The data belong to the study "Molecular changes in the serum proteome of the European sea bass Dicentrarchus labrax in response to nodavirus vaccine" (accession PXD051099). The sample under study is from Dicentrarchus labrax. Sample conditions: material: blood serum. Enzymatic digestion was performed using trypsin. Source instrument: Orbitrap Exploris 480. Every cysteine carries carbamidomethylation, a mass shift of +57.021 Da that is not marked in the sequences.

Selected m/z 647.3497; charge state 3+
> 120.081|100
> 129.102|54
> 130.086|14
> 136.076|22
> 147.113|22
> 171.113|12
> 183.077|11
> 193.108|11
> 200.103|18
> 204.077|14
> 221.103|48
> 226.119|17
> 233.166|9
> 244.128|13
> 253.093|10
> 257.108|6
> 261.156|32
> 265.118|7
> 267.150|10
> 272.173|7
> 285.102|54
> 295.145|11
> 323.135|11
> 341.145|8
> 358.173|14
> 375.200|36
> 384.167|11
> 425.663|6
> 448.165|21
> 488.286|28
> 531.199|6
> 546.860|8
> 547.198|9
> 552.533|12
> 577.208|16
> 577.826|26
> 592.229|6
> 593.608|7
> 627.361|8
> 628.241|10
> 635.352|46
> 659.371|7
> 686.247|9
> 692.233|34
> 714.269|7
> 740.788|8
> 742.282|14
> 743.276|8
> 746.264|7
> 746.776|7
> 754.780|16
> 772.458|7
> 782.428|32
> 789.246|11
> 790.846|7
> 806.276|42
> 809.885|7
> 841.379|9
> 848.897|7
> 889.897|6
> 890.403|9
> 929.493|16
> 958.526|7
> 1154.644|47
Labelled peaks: 183.077 (b2-NH3), 200.103 (b2), 272.173 (y2), 341.145 (b4-NH3), 358.173 (b4), 577.826 (y10^2+), 627.361 (y11^2+), 659.371 (y5), 772.458 (y6), 958.526 (y8), 1154.644 (y10)
Rank 1: AQGTTDIVPVADIHIHPR (fairly high)
Monoisotopic mass: 1939.0276 Da | Precursor error: -0.1 ppm | Intensity explained: 14% | Cleavages seen: 8 of 17 | From protein: trypsin (cfi, A0A8C4H1E1) | Measured neutral mass: 1939.027 Da | Order not fixed by the main ion series: A1-Q2, G3-T4, T5-I7, P9-V10, A11-D12, H14-H16, P17-R18